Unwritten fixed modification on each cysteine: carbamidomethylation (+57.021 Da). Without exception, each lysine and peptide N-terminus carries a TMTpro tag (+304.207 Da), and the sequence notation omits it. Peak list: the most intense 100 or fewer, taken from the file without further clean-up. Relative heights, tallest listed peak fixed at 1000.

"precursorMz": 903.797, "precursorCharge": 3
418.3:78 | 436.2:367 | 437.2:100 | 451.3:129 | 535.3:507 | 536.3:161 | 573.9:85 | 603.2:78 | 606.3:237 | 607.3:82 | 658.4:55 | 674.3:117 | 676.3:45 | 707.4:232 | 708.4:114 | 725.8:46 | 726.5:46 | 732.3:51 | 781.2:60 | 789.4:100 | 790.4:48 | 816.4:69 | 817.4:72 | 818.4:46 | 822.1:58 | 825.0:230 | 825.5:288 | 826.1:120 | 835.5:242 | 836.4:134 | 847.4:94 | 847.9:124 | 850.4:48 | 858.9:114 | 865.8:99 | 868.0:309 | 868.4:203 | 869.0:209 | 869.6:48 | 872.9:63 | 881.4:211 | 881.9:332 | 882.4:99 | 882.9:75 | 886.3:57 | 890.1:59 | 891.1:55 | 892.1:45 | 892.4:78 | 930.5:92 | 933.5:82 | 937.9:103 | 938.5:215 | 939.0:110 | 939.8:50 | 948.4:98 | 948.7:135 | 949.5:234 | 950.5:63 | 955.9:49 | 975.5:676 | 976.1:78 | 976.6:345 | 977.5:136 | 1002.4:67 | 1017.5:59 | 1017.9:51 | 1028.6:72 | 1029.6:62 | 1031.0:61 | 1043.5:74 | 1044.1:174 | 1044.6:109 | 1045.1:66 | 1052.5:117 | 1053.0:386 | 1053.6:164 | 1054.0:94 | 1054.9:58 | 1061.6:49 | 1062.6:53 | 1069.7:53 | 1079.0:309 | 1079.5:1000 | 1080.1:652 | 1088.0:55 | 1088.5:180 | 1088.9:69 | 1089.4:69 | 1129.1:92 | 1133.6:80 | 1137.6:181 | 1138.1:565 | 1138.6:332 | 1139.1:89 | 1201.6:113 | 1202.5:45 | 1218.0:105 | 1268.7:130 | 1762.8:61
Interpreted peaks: 436.2 [y3 +CTR] | 535.3 [y4 +V] | 606.3 [y5 +A] | 707.4 [y6 +T] | 835.5 [y7 +Q] | 948.4 [y8 +L] | 1061.6 [y9 +I] | 726.5 [y13²⁺] | 868.0 [y16²⁺ +PEG] | 1017.5 [y19²⁺ +LDA] | 676.3 [b4] | 975.5 [b7 +LDA] | 1201.6 [b9 +PE] | 825.0 [b14²⁺] | 881.9 [b15²⁺ +I] | 938.5 [b16²⁺ +L] | 1053.0 [b18²⁺ +QT] | 1088.5 [b19²⁺ +A] | 1138.1 [b20²⁺ +V] | 1218.0 [b21²⁺ +C] | 817.4 [y7-H2O] | 930.5 [y8-H2O] | 858.9 [y16-H2O²⁺] | 1079.0 [b19-H2O²⁺] | 789.4 [b5 or b13²⁺] | 1044.6 [y9-NH3 or a8] | 437.2 [y3 M+1] | 536.3 [y4 M+1] | 607.3 [y5 M+1] | 708.4 [y6 M+1] | 836.4 [y7 M+1] | 1202.5 [b9 M+1]
Match: ISGNLDAPEGGFDAILQTAVCTR
Probability correct: 0.99
Mods: only the fixed ones | Chemical formula: C110[13C]7H190N30[15N]2O39S | Theoretical neutral mass: 2708.3764 Da | Intensity explained: 44% | Bonds covered: 12 of 22 | Protein match: Integrin beta-4 (ITGB4, P16144)

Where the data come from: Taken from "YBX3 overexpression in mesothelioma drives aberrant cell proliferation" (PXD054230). Species sampled: Homo sapiens. The sample: material: cultured cells; mixed conditions: mesothelioma patient-derived cell lines 7T, 8T, 13T and healthy primary control cells. The digesting enzyme was trypsin. Acquisition: CID on Orbitrap Fusion Lumos. The fragment scans are low resolution (about ±0.5 m/z).